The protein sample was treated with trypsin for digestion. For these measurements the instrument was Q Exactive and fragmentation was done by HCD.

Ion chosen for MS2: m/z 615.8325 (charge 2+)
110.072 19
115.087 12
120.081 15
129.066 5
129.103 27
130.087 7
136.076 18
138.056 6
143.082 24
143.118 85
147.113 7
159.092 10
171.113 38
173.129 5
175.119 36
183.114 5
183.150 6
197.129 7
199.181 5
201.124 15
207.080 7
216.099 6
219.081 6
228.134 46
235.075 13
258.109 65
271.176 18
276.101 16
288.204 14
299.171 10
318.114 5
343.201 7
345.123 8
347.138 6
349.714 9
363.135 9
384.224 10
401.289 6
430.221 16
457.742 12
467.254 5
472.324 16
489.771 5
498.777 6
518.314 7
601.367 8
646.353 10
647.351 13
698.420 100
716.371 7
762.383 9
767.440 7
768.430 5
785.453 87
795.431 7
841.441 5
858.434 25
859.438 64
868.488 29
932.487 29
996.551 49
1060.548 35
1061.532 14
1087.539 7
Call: AVGAM[Oxidation]SPEAILR [99%]
Formula: C52H91N15O17S
Share of listed intensity explained: 59%
Assigned peaks: internal GA 129.07, a2 143.12, b2 171.11, y1 175.12, internal M[Oxidation]S-CO 207.08, internal AM[Oxidation] 219.08, b3 228.13, internal M[Oxidation]S 235.08, y2-NH3 271.18, internal GAM[Oxidation] 276.10, y2 288.20, b4 299.17, y6 2+ 349.71, internal GAM[Oxidation]S 363.14, y7-H2O 2+ 384.22, y3 401.29, y8-H2O 2+ 457.74, y4 472.32, y5 601.37, y6 698.42, y7-H2O 767.44, y7-NH3 768.43, y7 785.45, y8-CH4SO 868.49, y8 932.49, y10-CH4SO 996.55, y10 1060.55